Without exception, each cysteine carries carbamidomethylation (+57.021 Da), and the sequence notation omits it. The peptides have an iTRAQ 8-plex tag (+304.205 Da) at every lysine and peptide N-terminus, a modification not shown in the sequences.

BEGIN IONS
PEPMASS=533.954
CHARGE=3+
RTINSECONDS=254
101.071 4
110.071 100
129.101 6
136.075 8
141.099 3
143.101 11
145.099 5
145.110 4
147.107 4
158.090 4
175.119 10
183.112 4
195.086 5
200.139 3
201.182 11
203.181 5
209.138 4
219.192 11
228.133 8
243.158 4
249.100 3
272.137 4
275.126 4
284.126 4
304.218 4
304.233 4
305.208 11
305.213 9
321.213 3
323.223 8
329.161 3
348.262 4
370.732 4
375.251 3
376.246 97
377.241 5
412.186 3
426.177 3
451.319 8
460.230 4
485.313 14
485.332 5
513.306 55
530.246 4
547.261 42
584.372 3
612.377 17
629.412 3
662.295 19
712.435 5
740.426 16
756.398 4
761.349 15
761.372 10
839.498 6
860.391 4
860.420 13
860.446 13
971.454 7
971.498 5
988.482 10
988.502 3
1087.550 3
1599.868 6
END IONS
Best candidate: AHVQVVDSNGNR
Posterior probability: 0.99
Competing matches: none found
Formula: C59[13C]7H110N23[15N]O22 | Calculated monoisotopic mass: 1598.8432 Da | Share of listed intensity explained: 69% | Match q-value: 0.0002 | Residues whose order the peaks leave open: N9-N11
Peak assignments:
m/z 101.071: imm. Q
m/z 110.071: imm. H
m/z 158.090: y1-NH3
m/z 175.119: y1
m/z 200.139: int VQ-CO
m/z 228.133: int VQ
m/z 272.137: y2-NH3
m/z 305.213: tag ion
m/z 329.161: y3-NH3
m/z 348.262: a1
m/z 376.246: b1
m/z 460.230: y4
m/z 485.313: a2
m/z 513.306: b2
m/z 547.261: y5
m/z 584.372: a3
m/z 612.377: b3
m/z 662.295: y6
m/z 712.435: a4
m/z 740.426: b4
m/z 761.349: y7
m/z 839.498: b5
m/z 860.420: y8
m/z 971.454: y9-NH3
m/z 988.482: y9
m/z 1087.550: y10

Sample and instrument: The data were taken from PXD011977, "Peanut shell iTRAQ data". The sample material stems from Arachis hypogaea. Experimental condition: run type: fraction series; material: shell; extract: high-pH reversed-phase peptide fraction; itraq channels: mixed treatment conditions. Protease used: trypsin. Analysis was carried out on TripleTOF 5600.